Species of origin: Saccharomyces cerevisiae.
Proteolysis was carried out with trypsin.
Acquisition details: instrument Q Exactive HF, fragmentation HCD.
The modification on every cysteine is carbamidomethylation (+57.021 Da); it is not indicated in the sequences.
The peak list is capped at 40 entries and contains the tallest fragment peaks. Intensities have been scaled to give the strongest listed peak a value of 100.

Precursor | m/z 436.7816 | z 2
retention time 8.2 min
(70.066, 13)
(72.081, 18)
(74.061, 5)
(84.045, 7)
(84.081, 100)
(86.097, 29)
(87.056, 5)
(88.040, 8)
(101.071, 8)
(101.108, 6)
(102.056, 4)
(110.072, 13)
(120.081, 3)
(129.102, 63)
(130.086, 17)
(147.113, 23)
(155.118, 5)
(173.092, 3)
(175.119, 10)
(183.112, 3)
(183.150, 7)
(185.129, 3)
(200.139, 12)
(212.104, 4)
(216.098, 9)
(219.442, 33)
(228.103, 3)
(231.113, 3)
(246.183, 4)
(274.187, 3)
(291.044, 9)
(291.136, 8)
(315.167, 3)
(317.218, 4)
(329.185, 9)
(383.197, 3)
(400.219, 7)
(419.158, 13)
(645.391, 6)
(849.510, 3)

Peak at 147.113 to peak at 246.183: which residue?
Observed difference: 99.070. Matching residue: valine (V). Residue mass: 99.068.

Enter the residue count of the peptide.
Peptide length = 8 residues.

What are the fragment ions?
72.081  V immonium
84.045  Q-NH3 immonium
84.081  K-NH3 immonium
86.097  L/I immonium
101.071  Q immonium
101.108  a1
129.102  y1-H2O
130.086  y1-NH3
147.113  y1
246.183  y2
315.167  internal-VSQ
317.218  y3
329.185  internal-SQL
400.219  internal-SQLA
645.391  y6

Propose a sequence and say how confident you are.
KVSQLAVK
Posterior probability: 99%

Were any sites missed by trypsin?
missed=1; after K1.

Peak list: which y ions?
y1, y2, y3 and y6.

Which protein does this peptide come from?
Coatomer subunit alpha (COP1, P53622), residues 486 to 493.

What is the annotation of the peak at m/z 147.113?
You are looking at y1 at m/z 147.113, which corresponds to the last residue (K), charge 1+.